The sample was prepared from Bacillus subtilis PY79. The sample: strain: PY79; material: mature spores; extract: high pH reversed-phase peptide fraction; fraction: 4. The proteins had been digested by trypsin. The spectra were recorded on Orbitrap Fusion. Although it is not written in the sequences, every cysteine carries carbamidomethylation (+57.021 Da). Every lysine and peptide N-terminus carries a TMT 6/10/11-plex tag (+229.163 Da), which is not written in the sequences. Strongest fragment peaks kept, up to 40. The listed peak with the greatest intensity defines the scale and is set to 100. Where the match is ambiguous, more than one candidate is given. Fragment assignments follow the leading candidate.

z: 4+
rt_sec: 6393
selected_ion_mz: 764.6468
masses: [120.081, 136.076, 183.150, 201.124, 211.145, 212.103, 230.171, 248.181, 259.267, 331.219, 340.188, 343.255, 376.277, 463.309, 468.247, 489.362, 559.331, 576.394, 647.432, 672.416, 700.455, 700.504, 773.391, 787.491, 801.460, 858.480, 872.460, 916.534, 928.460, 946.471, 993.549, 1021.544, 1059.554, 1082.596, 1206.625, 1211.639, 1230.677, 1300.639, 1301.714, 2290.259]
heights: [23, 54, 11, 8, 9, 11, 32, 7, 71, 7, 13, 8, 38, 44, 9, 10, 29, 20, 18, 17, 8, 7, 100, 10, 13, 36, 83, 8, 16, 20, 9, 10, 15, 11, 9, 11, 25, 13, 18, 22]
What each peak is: b5 (773.39), b6 (872.46), immonium Y (136.08), y2 (463.31), y1 (376.28), whole tag (230.17), immonium F (120.08), y3 (576.39), y4 (647.43), int. PLE (340.19), b9 (1211.64), int. PL-CO (183.15), b8 (1082.60), y6-CH4SO (787.49), int. PLEQ (468.25), int. PL (211.15), int. LS (201.12), y7-CH4SO (916.53), b1 (343.26)
Suggested sequence: LEEGDVPLEQAINYFQEGM(ox)ALSK (fairly high)
Modifications: oxidation on M19
Elemental formula: C130[13C]8H217N29[15N]2O44S
Calculated monoisotopic mass: 3054.5625 Da
Mass error: -1.5 ppm
Intensity explained: 58%
Bonds covered: 9 of 22
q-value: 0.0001
Protein: Exodeoxyribonuclease 7 small subunit (xseB, P54522)
Residues: 26-48
Neutral mass: 3054.558 Da
Residues the ladder does not order: E2-D5, P7-L8, Q10-M19